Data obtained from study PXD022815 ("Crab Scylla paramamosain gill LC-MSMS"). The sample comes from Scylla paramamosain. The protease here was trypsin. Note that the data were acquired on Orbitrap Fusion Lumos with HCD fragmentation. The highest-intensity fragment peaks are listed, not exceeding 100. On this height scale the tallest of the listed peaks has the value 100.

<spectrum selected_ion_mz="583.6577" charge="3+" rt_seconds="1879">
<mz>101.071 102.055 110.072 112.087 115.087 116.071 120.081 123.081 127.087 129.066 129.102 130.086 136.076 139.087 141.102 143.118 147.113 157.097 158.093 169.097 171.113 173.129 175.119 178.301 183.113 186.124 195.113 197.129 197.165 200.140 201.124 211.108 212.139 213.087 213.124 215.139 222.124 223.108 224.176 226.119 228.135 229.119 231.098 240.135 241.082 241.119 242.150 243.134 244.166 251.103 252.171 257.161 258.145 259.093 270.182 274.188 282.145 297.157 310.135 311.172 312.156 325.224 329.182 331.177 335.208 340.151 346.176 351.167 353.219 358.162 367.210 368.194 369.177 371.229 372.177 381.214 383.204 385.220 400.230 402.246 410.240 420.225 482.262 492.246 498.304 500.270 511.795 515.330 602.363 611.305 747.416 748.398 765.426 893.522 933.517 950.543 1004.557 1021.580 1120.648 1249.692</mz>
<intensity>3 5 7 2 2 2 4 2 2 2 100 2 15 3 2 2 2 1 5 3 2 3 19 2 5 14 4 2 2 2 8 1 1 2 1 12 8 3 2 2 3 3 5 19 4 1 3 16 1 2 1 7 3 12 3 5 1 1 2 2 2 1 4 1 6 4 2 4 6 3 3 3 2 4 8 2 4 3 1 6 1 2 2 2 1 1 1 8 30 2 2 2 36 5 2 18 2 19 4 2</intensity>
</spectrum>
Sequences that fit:
#1 EKLEEVAGKYSLQVR [99%]
Chemical formula: C77H129N21O25 | Theoretical neutral mass: 1747.9468 Da | Error: +2.5 ppm | Precursor neutral mass: 1747.951 Da
Labelled peaks:
101.071	immonium Q
102.055	a1
112.087	immonium R-NH3
129.066	internal AG
136.076	immonium Y
143.118	internal VA-CO
158.093	y1-NH3
171.113	internal VA
173.129	internal SL-CO
175.119	y1
183.113	internal SL-H2O
186.124	internal GK
200.140	internal QV-CO
201.124	internal SL
211.108	internal EV-H2O
215.139	internal LE-CO
223.108	internal YS-CO
228.135	internal QV
229.119	internal EV
231.098	internal EE-CO
240.135	b2-H2O
241.082	internal EE-H2O
241.119	b2-NH3
242.150	internal LQ
243.134	internal LE
251.103	internal YS
257.161	y2-NH3
258.145	b2
259.093	internal EE
274.188	y2
311.172	internal SLQ-H2O
329.182	internal SLQ
340.151	internal EEV-H2O
353.219	b3-H2O
358.162	internal EEV
371.229	b3
372.177	internal LEE
385.220	y3-NH3
402.246	y3
420.225	internal AGKY
482.262	b4-H2O
492.246	internal YSLQ
498.304	y4-NH3
500.270	b4
515.330	y4
602.363	y5
611.305	b5-H2O
747.416	y6-H2O
748.398	y6-NH3
765.426	y6
893.522	y7
933.517	y8-NH3
950.543	y8
1004.557	y9-NH3
1021.580	y9
1120.648	y10
1249.692	y11